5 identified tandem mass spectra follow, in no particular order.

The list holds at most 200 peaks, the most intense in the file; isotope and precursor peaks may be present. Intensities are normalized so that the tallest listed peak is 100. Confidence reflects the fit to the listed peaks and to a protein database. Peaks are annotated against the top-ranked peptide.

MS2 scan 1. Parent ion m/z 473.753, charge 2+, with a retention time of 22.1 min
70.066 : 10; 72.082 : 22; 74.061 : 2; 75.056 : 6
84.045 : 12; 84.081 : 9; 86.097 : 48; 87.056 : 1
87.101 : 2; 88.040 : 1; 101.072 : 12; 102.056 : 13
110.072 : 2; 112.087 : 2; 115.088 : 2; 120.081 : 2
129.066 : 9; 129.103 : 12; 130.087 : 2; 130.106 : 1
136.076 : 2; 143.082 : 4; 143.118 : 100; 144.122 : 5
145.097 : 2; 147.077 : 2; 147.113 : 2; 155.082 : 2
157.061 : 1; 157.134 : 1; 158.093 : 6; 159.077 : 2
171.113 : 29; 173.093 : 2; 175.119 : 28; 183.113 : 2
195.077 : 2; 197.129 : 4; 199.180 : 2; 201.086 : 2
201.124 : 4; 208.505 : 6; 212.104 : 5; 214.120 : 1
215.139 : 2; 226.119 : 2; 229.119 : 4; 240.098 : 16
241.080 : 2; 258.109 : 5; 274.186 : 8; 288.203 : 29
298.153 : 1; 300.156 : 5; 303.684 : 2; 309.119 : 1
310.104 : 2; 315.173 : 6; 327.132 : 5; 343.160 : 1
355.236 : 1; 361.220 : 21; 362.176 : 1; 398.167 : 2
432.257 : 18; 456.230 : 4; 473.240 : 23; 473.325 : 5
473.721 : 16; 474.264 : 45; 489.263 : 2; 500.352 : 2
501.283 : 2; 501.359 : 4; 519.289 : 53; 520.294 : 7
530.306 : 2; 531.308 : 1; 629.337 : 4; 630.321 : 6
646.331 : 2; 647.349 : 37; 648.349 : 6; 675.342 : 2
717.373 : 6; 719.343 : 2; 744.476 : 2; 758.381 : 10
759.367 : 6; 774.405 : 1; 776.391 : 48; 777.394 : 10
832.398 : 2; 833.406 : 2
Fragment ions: {"175.119": "y1 +R", "274.186": "y2 +V", "361.220": "y3 +S", "432.257": "y4 +A", "519.289": "y5 +S", "647.349": "y6 +Q", "776.391": "y7 +E", "171.113": "b2 +GI", "300.156": "b3 +E", "158.093": "y1-NH3", "501.283": "y5-H2O", "629.337": "y6-H2O", "630.321": "y6-NH3", "315.173": "y6-H2O²⁺", "758.381": "y7-H2O", "759.367": "y7-NH3", "143.118": "a2", "159.077": "internal SA", "240.098": "internal EQ-H2O", "258.109": "internal EQ", "72.082": "V immonium", "84.045": "E-H2O immonium", "86.097": "L/I immonium", "101.072": "Q immonium", "102.056": "E immonium", "112.087": "R-NH3 immonium", "87.101": "L/I immonium M+1", "144.122": "a2 M+1", "520.294": "y5 M+1", "648.349": "y6 M+1", "777.394": "y7 M+1"}
Peptide matches:
1. GIEQSASVR 0.99
Formula: C38H67N13O15

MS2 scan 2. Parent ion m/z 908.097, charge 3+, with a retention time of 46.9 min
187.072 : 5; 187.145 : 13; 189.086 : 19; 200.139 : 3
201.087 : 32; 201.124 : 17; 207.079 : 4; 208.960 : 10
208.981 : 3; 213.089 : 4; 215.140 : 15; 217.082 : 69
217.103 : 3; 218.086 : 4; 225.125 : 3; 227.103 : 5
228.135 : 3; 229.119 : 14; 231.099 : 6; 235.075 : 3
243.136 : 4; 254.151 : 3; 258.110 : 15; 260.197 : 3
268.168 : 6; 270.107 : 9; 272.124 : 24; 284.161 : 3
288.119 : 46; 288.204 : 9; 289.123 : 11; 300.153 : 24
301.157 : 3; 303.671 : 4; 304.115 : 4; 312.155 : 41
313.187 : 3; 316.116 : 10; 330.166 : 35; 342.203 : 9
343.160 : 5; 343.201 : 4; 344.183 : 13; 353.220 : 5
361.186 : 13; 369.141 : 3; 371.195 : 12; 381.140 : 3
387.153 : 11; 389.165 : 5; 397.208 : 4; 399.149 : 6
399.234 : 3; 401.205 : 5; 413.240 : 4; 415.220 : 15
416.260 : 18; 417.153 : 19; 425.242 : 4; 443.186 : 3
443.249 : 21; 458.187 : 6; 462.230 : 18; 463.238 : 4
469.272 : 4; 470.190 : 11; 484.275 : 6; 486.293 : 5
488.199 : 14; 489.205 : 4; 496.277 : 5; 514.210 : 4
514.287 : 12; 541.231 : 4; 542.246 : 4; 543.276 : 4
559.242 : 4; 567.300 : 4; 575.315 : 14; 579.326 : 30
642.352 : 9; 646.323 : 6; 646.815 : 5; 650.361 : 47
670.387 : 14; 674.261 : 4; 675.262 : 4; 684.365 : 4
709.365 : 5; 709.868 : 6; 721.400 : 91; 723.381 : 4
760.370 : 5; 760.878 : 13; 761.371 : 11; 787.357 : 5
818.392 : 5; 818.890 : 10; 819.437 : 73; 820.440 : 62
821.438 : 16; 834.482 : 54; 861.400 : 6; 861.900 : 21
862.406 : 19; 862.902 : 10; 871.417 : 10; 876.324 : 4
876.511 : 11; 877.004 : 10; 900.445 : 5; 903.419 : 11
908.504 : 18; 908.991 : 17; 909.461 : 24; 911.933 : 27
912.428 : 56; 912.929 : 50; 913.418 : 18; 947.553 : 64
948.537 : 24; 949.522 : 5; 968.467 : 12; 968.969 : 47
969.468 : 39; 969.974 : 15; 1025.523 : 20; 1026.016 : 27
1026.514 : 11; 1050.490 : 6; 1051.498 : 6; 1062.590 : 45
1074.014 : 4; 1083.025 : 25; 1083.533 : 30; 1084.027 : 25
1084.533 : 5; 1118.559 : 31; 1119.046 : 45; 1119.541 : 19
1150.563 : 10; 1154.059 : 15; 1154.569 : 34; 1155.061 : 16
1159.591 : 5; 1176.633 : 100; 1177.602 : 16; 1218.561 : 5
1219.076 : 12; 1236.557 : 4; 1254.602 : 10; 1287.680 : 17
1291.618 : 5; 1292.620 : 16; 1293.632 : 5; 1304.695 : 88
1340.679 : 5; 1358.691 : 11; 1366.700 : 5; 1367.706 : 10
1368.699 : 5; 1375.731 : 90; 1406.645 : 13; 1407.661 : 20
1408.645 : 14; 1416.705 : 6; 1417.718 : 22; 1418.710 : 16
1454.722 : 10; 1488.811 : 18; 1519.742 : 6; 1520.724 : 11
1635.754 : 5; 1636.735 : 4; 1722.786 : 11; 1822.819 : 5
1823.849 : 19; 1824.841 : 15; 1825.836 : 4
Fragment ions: {"361.186": "y3 +GER", "462.230": "y4 +T", "575.315": "y5 +L", "819.437": "y7 +PF", "1291.618": "y11", "646.323": "y11²⁺", "1406.645": "y12 +D", "1519.742": "y13 +I", "760.370": "y13²⁺", "861.400": "y15²⁺ +SD", "1822.819": "y16 +T", "911.933": "y16²⁺", "968.467": "y17²⁺ +I", "217.082": "b2 +TD", "288.119": "b3 +A", "488.199": "b5 +EA", "559.242": "b6 +A", "674.261": "b7 +D", "787.357": "b8 +L", "900.445": "b9 +I", "1159.591": "y10-NH3", "903.419": "y16-NH3²⁺", "1074.014": "y19-NH3²⁺", "270.107": "b3-H2O", "399.149": "b4-H2O", "470.190": "b5-H2O", "541.231": "b6-H2O", "189.086": "a2", "218.086": "b2 M+1", "289.123": "b3 M+1", "489.205": "b5 M+1", "820.440": "y7 M+1", "821.438": "y7 M+2", "912.428": "y16²⁺ M+1", "912.929": "y16²⁺ M+2"}
Peptide matches:
1. TDAEAADLITSDIDDNDKPFLTGER 0.99
Formula: C114H180N30O47

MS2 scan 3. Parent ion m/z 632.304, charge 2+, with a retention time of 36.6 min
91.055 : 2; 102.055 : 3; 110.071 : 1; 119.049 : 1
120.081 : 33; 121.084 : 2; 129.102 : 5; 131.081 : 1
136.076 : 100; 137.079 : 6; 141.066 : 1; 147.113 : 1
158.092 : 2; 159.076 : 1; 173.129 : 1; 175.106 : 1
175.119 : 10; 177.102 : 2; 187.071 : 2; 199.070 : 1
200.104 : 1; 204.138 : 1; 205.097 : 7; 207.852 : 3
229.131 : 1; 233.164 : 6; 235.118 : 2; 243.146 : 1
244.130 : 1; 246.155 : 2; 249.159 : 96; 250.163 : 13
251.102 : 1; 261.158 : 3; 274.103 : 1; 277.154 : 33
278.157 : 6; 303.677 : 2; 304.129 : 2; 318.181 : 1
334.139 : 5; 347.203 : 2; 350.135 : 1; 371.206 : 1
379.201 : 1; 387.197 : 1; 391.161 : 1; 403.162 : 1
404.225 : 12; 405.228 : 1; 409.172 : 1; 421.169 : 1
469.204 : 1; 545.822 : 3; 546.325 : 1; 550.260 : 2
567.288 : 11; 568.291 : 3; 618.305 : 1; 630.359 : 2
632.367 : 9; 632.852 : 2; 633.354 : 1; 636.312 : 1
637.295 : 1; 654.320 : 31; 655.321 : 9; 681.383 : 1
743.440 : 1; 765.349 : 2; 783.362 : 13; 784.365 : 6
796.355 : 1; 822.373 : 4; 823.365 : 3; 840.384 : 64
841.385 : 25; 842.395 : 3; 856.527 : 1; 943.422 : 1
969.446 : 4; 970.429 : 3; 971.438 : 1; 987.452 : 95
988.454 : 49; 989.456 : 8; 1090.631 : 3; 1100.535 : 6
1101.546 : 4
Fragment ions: {"175.119": "y1 +R", "246.155": "y2 +A", "347.203": "y3 +T", "404.225": "y4 +G", "567.288": "y5 +Y", "654.320": "y6 +S", "783.362": "y7 +E", "840.384": "y8 +G", "987.452": "y9 +F", "1100.535": "y10 +L", "277.154": "b2 +YL", "158.092": "y1-NH3", "229.131": "y2-NH3", "387.197": "y4-NH3", "550.260": "y5-NH3", "636.312": "y6-H2O", "637.295": "y6-NH3", "765.349": "y7-H2O", "822.373": "y8-H2O", "823.365": "y8-NH3", "969.446": "y9-H2O", "970.429": "y9-NH3", "249.159": "a2", "131.081": "internal GT-CO", "141.066": "internal GT-H2O", "159.076": "internal GT", "177.102": "internal FG-CO", "187.071": "internal GE", "205.097": "internal FG", "233.164": "internal LF-CO", "251.102": "internal SY", "261.158": "internal LF", "274.103": "internal GES", "318.181": "internal LFG", "334.139": "internal FGE", "409.172": "internal SYGT", "421.169": "internal FGES", "102.055": "E immonium", "120.081": "F immonium", "136.076": "Y immonium", "121.084": "F immonium M+1", "137.079": "Y immonium M+1", "250.163": "a2 M+1", "278.157": "b2 M+1", "405.228": "y4 M+1", "568.291": "y5 M+1", "655.321": "y6 M+1", "784.365": "y7 M+1", "841.385": "y8 M+1", "842.395": "y8 M+2", "971.438": "y9-NH3 M+1", "988.454": "y9 M+1", "989.456": "y9 M+2", "1101.546": "y10 M+1"}
Peptide matches:
1. YLFGESYGTAR 0.99
Formula: C58H82N14O18

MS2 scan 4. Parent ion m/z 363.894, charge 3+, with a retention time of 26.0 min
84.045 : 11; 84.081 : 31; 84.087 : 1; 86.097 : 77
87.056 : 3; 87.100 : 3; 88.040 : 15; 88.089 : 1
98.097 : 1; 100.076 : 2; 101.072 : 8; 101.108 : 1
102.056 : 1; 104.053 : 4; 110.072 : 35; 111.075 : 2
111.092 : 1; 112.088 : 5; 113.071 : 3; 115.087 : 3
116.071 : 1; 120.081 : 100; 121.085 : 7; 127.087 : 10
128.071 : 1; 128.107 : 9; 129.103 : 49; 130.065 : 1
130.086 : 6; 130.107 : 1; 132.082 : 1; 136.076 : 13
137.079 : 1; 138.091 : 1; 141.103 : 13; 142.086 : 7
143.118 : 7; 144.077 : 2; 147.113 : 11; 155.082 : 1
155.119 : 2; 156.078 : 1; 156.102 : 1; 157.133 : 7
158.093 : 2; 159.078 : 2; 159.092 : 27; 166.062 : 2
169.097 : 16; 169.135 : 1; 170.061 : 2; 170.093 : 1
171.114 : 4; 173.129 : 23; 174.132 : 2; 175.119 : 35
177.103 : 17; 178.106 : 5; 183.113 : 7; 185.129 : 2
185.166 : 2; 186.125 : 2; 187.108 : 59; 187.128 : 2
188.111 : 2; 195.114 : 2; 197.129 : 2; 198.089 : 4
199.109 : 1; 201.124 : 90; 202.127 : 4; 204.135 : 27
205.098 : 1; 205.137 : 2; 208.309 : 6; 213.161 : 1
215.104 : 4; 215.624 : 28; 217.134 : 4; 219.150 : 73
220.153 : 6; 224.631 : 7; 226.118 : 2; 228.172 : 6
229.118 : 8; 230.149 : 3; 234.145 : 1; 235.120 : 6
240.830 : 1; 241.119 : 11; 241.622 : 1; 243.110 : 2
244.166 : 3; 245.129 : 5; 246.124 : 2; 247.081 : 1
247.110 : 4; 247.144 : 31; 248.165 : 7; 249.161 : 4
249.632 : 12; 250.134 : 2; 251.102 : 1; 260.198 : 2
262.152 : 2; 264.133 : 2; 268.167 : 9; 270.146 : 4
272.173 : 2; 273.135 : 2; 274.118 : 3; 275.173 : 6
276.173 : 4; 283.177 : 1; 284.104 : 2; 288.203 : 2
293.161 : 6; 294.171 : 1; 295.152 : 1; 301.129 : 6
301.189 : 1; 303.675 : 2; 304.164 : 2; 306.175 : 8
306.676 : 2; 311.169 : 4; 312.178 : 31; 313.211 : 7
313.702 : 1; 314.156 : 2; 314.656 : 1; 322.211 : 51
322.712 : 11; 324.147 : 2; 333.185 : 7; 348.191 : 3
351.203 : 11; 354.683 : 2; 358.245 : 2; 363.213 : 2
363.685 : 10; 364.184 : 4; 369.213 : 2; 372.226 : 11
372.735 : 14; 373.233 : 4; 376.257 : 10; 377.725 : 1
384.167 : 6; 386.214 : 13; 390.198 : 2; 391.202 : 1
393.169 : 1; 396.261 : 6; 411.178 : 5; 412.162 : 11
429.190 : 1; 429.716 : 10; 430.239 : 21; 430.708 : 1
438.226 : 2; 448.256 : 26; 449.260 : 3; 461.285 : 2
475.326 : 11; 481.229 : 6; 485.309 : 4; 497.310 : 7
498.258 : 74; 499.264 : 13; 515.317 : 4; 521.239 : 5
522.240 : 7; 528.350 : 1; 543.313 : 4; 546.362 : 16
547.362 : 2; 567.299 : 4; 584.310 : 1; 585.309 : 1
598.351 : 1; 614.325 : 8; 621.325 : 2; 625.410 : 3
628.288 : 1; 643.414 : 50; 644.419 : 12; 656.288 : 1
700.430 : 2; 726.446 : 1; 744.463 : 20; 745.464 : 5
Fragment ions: {"147.113": "y1 +K", "376.257": "y3 +KT", "475.326": "y4 +V", "546.362": "y5 +A", "643.414": "y6 +P", "322.211": "y6²⁺", "744.463": "y7 +T", "372.735": "y7²⁺", "247.144": "b2 +VF", "129.103": "y1-H2O", "130.086": "y1-NH3", "230.149": "y2-H2O", "116.071": "y2-NH3²⁺", "358.245": "y3-H2O", "528.350": "y5-H2O", "625.410": "y6-H2O", "726.446": "y7-H2O", "219.150": "a2", "268.167": "internal PAV", "270.146": "internal TPA", "348.191": "internal FVT", "369.213": "internal VTPA", "396.261": "internal PAVK", "497.310": "internal PAVKT", "84.081": "K-NH3 immonium", "101.108": "K immonium", "120.081": "F immonium", "121.085": "F immonium M+1", "130.107": "y1-H2O M+1", "220.153": "a2 M+1", "322.712": "y6²⁺ M+1", "373.233": "y7²⁺ M+1", "547.362": "y5 M+1", "644.419": "y6 M+1", "745.464": "y7 M+1"}
Peptide matches:
1. VFVTPAVKTK 0.99
Formula: C52H88N12O13

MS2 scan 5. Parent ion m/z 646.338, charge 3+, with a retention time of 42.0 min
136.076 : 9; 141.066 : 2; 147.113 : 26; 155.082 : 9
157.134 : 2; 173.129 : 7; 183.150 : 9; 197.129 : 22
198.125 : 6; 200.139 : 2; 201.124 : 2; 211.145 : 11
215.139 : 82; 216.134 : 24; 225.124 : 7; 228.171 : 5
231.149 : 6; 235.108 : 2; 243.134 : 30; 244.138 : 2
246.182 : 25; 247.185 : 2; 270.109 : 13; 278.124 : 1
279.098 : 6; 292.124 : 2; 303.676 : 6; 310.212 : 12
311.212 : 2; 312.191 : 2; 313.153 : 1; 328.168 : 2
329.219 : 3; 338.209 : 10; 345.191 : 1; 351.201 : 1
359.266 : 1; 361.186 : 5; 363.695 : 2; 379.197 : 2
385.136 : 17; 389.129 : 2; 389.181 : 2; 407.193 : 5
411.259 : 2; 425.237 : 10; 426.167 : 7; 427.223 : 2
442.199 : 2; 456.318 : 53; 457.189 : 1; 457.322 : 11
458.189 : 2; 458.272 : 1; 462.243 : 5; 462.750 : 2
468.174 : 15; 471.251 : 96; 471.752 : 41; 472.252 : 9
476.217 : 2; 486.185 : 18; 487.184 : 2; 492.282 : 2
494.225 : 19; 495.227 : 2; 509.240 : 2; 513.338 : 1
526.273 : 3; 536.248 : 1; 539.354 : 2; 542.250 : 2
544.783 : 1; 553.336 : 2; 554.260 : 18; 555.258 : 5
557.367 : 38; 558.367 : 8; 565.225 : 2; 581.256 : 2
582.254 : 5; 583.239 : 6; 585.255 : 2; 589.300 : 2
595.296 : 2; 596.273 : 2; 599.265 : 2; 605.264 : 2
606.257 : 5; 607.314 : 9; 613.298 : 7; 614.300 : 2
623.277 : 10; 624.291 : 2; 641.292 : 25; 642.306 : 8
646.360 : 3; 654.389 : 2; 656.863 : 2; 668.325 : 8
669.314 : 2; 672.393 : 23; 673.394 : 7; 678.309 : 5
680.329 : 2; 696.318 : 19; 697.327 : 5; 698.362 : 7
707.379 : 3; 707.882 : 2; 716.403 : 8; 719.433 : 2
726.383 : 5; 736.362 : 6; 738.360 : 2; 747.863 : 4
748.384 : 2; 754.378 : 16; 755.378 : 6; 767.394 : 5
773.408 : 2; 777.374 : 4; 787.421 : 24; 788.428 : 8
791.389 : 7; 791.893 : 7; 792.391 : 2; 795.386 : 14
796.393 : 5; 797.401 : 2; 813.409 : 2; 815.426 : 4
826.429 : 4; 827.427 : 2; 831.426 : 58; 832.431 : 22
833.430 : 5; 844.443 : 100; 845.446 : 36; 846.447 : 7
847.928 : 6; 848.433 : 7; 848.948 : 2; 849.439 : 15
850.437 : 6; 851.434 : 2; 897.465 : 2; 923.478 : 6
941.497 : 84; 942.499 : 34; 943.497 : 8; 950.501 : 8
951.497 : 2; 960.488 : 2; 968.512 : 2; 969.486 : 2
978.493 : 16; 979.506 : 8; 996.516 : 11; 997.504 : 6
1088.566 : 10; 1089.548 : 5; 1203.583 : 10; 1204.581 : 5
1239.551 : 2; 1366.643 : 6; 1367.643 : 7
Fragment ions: {"147.113": "y1 +K", "246.182": "y2 +V", "359.266": "y3 +I", "456.318": "y4 +P", "557.367": "y5 +T", "672.393": "y6 +D", "787.421": "y7 +D", "844.443": "y8 +G", "941.497": "y9 +P", "471.251": "y9²⁺", "1088.566": "y10 +F", "544.783": "y10²⁺", "1203.583": "y11 +D", "1366.643": "y12 +Y", "791.389": "y14²⁺ +SK", "243.134": "b2 +EL", "849.439": "b7", "228.171": "y2-H2O", "539.354": "y5-H2O", "654.389": "y6-H2O", "826.429": "y8-H2O", "923.478": "y9-H2O", "462.243": "y9-H2O²⁺", "225.124": "b2-H2O", "338.209": "b3-H2O", "425.237": "b4-H2O", "553.336": "b5-H2O", "716.403": "b6-H2O", "831.426": "b7-H2O", "978.493": "b8-H2O", "215.139": "a2", "155.082": "internal PG", "173.129": "internal LS-CO", "183.150": "internal PI-CO", "198.125": "internal SK-H2O", "201.124": "internal LS", "211.145": "internal PI", "216.134": "internal SK", "270.109": "internal PGD", "279.098": "internal YD", "310.212": "internal PIV", "312.191": "internal TPI", "329.219": "internal LSK", "361.186": "internal SKY-H2O", "379.197": "internal SKY", "385.136": "internal PGDD", "389.129": "internal GDDT", "407.193": "internal KYD", "411.259": "internal TPIV", "426.167": "internal YDF", "486.185": "internal PGDDT", "492.282": "internal LSKY", "494.225": "internal SKYD", "554.260": "internal KYDF", "583.239": "internal PGDDTP", "136.076": "Y immonium", "244.138": "b2 M+1", "247.185": "y2 M+1", "457.322": "y4 M+1", "471.752": "y9²⁺ M+1", "472.252": "y9²⁺ M+2", "487.184": "internal PGDDT M+1", "495.227": "internal SKYD M+1", "558.367": "y5 M+1", "673.394": "y6 M+1", "788.428": "y7 M+1", "791.893": "y14²⁺ M+1", "792.391": "y14²⁺ M+2", "827.427": "y8-H2O M+1", "832.431": "b7-H2O M+1", "833.430": "b7-H2O M+2", "845.446": "y8 M+1", "846.447": "y8 M+2", "850.437": "b7 M+1", "851.434": "b7 M+2", "942.499": "y9 M+1", "943.497": "y9 M+2", "1204.581": "y11 M+1", "1367.643": "y12 M+1"}
Peptide matches:
1. ELLSKYDFPGDDTPIVK 0.99
Formula: C89H137N19O29

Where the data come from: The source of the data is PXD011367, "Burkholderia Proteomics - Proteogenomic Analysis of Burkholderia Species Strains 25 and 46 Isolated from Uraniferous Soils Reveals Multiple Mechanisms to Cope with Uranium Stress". The sample comes from Burkholderia sp. H5.7(2011). Recorded for this sample: strain: SRS-46; genome: SAMN08567954; material: cells; treatment: uranyl nitrate; dose: 1000 µM uranium; time: 1 day; medium: 4 M medium with 0.04% yeast extract. Proteins were proteolysed with trypsin. Analysis was carried out on Q Exactive.